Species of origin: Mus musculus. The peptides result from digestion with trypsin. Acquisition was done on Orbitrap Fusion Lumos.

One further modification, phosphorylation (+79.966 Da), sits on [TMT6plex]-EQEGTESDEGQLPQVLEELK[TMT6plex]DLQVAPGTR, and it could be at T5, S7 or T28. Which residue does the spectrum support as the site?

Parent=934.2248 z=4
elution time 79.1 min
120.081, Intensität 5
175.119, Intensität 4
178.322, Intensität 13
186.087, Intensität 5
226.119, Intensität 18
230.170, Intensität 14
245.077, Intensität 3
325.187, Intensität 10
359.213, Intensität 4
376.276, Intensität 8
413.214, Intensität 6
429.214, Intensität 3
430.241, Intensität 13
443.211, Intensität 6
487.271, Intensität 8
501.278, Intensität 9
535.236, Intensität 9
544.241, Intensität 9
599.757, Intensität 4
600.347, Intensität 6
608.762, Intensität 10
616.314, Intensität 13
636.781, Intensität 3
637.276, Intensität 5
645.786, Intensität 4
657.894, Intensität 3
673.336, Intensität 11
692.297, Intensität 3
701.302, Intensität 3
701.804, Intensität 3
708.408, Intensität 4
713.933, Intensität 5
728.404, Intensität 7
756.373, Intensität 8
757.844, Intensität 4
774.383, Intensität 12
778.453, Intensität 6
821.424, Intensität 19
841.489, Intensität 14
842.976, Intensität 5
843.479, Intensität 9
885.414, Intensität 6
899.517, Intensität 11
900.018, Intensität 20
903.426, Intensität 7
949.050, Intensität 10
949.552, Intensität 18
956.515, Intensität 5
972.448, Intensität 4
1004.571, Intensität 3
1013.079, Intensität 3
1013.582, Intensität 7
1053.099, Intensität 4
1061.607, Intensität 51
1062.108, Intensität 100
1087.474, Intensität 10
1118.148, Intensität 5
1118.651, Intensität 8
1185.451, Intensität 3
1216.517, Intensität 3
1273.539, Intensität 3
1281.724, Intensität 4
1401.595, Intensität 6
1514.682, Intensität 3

The modified residue is S7: [TMT6plex]-EQEGTES[Phospho]DEGQLPQVLEELK[TMT6plex]DLQVAPGTR. What is seen for b_5 at 774.383 and b_6 at 903.426 fits S7 and does not fit T5. The assignment to S7 agrees with y_4 at 430.241, y_8 at 841.489 and y_17²⁺ at 1061.607, while the assignment to T28 does not.

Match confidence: 95%
Peak annotations:
  175.119 y_1
  430.241 y_4
  501.278 y_5
  600.347 y_6
  728.404 y_7
  841.489 y_8
  956.515 y_9
  713.933 y_11²⁺
  778.453 y_12²⁺
  842.976 y_13²⁺
  899.517 y_14²⁺
  949.050 y_15²⁺
  1013.079 y_16²⁺
  1061.607 y_17²⁺
  1118.148 y_18²⁺
  359.213 b_1
  487.271 b_2
  616.314 b_3
  673.336 b_4
  774.383 b_5
  903.426 b_6
  1185.451 b_8
  413.214 y_4-NH3
  1004.571 y_16-NH3²⁺
  1053.099 y_17-NH3²⁺
  756.373 b_5-H2O
  885.414 b_6-H2O
  972.448 b_7-H3PO4
  1087.474 b_8-H3PO4
  1216.517 b_9-H3PO4
  1273.539 b_10-H3PO4
  1401.595 b_11-H3PO4
  1514.682 b_12-H3PO4
  186.087 int GQ
  226.119 int PQ
  245.077 int DE
  325.187 int PQV
  230.170 whole tag
  843.479 y_13²⁺ M+1
  900.018 y_14²⁺ M+1
  949.552 y_15²⁺ M+1
  1013.582 y_16²⁺ M+1
  1062.108 y_17²⁺ M+1
  1118.651 y_18²⁺ M+1